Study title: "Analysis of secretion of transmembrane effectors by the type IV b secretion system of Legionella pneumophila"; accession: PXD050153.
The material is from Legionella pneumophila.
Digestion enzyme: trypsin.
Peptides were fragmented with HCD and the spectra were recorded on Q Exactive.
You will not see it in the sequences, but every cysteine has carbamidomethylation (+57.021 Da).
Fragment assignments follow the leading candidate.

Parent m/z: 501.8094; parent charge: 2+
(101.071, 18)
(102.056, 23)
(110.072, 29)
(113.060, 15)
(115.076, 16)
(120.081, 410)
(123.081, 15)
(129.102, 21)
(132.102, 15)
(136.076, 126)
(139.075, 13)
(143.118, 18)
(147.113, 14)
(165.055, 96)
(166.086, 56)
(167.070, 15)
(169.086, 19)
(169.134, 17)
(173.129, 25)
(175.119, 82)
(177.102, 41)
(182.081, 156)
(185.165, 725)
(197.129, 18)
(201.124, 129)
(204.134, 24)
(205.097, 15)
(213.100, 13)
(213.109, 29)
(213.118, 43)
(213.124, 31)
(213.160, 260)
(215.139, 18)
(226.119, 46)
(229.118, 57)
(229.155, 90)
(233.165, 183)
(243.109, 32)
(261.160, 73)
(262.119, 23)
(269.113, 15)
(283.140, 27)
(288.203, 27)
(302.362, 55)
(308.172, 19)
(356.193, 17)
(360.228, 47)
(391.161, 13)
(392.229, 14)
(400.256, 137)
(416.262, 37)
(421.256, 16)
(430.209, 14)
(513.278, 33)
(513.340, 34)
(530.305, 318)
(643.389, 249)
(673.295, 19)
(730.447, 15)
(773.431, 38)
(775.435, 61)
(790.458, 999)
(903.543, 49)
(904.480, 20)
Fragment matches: 101.071 is Q immonium | 120.081 is F immonium | 175.119 is y1 | 185.165 is a2 | 213.160 is b2 | 233.165 is int IF-CO | 243.109 is int NQ | 261.160 is int IF | 288.203 is y2 | 356.193 is int INQ | 360.228 is b3 | 416.262 is y3 | 513.278 is y4-NH3 | 530.305 is y4 | 643.389 is y5 | 773.431 is y6-NH3 | 790.458 is y6 | 903.543 is y7
Peptide call: VIFINQIR 99%
Chemical formula: C47H79N13O11; Explained intensity: 68%; Bonds covered: 7 of 7; Protein match: Protein RecA (recA, Q05358); Residues: 189-196; Measured neutral mass: 1001.604 Da